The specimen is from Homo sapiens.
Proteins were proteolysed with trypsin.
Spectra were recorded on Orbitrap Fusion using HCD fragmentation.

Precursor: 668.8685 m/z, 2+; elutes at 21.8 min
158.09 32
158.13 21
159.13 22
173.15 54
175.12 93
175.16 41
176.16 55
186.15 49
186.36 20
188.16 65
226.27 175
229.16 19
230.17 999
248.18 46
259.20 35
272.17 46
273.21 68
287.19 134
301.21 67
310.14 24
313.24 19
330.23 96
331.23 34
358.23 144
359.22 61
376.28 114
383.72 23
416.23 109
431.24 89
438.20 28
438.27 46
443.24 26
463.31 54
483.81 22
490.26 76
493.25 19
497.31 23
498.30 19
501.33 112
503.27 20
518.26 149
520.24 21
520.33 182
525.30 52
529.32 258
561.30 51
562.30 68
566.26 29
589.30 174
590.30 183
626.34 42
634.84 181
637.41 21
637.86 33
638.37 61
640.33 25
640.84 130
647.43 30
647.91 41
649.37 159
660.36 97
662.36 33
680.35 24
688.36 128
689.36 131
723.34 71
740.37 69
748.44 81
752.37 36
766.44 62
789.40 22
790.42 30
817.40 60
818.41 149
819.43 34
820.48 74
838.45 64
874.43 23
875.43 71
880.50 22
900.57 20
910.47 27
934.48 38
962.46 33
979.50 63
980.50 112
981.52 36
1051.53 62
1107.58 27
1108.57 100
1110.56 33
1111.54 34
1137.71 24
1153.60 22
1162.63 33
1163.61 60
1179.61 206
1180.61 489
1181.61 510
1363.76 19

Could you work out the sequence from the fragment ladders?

For precursor m/z 668.8685 and charge 2+: neutral mass 1335.722 Da.

y series, reading in from the C-terminus, initial value water plus a proton (19.018):
y1 376.28: +357.26 = K(+229.16)
y2 463.31: +87.03 = S
y3 520.33: +57.02 = G
y4 649.37: +129.04 = E
y5 748.44: +99.07 = V
y7 979.50: +231.06 = a gap (could be A + C(+57.02), in either order)
Between the last y ion and the whole peptide (MH+): 357.23 = a gap (could be Q, or A + G, after taking off the terminal +229.16, in either order)

From a start of one proton (1.007), the b ions read from the N-terminal end:
b1 287.19: +286.18 = G with the terminal +229.16
b2 358.23: +71.04 = A
b3 518.26: +160.03 = C(+57.02)
b4 589.30: +71.04 = A
b5 688.36: +99.06 = V
b6 817.40: +129.04 = E
b7 874.43: +57.03 = G
MH+ minus water minus the last b ion: 444.29 = a gap (could be K(+229.16) + S, in either order)

With a calculated mass of 1335.722 Da, (tmt)-GAC(cam)AVEGSK(tmt) is the matched peptide.

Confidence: almost certain
Fragment matches: cleaved tag 230.17 | a1 259.20 | b1 287.19 | a2 330.23 | b2 358.23 | y1 376.28 | y2 463.31 | y7^2 490.26 | b3 518.26 | y3 520.33 | a4 561.30 | b4 589.30 | y4 649.37 | b5 688.36 | y5 748.44 | b6 817.40 | b7 874.43 | y7 979.50